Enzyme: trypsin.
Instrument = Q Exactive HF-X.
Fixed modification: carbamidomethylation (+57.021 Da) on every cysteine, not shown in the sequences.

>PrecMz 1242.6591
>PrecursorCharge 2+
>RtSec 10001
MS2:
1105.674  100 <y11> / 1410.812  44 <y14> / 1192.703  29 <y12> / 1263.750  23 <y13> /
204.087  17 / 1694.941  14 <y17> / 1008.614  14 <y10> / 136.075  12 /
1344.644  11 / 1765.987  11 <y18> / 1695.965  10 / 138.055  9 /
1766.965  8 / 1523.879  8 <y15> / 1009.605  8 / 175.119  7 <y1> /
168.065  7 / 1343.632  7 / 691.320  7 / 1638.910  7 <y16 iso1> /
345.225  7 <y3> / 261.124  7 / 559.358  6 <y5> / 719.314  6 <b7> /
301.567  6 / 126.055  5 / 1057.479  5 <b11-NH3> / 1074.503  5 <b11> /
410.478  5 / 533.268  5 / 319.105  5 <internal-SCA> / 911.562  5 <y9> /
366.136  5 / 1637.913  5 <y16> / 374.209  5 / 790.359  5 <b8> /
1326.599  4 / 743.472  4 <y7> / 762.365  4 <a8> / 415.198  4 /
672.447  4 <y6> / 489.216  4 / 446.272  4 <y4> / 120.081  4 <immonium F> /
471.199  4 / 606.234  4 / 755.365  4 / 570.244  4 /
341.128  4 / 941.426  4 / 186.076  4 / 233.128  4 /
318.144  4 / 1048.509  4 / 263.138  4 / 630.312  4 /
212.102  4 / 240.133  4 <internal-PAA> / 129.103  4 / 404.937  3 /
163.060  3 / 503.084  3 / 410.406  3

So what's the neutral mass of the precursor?
Evaluating 2 × (m/z − 1.00728) gives 2483.304 Da.

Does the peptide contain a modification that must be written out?
No modification to report.

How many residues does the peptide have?
Residues: 25.

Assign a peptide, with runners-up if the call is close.
GMLSCAVAGNIFASPPPAAILTGLR - confident, 99%

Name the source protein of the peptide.
Triokinase/FMN cyclase (DPMN_087495, A0A9D4QWY6, Dreissena polymorpha), residues 127 to 151.

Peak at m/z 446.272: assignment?
The identity of the m/z 446.272 peak is y4: the last 4 residues (TGLR), charge 1+.

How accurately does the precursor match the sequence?
The mass error is +0.3 ppm, as the calculated m/z is 1242.6587.

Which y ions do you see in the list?
y1, y3, y4, y5, y6, y7, y9, y10, y11, y12, y13, y14, y15, y16, y17 and y18.